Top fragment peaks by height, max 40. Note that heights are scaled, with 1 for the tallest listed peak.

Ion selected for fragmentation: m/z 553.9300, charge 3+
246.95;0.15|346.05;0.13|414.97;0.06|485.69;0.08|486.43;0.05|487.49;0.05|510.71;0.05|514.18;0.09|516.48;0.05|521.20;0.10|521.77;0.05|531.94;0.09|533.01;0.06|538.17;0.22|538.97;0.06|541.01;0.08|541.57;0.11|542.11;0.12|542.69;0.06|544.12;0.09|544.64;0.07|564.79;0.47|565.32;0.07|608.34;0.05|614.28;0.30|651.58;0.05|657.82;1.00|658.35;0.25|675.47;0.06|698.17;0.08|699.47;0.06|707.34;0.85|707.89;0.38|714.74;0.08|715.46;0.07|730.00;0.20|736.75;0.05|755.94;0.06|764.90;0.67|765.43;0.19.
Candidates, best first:
1. MDVSVSATGHDNVTAR (confidence 99%)
Mods: none | Molecular formula: C66H110N22O26S | Monoisotopic mass: 1658.7682 Da | Precursor error: -0.0 ppm | Matched intensity: 60% | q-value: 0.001 | Protein match: DUF371 family protein (VNG_0396C, Q9HS57) | Position in protein: 1-16 | Taxon: Halobacterium salinarum | Precursor neutral mass: 1658.768 Da | Residues whose order the peaks leave open: T8-R16
Assigned peaks: 657.82 is y13++ | 707.34 is y14++ | 764.90 is y15++ | 564.79 is y11++ | 614.28 is y12++ | 246.95 is b2 | 346.05 is b3 | 541.57 is b11-H2O++ | 521.20 is y10++ | 514.18 is b5-H2O | 531.94 is b5 | 485.69 is y9++

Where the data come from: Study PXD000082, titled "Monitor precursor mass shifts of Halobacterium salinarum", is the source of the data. The study's record names Halobacterium salinarum and Homo sapiens. Cells lysed; gas vesicles removed by flotation and ultracentrifugation (GV-depleted lysate); proteins trypsin-digested, C18 spin-column cleanup; LC-MS/MS on LTQ-Orbitrap XL, SEQUEST search. Recorded for this sample: strain: NRC-1; material: gas vesicle-depleted cell lysate; medium: complex Halobacterium medium with trace metals (CM+). Peptides were produced with trypsin as the protease. Fragmentation used: CID. Expect fragment mass errors of up to 0.5 m/z.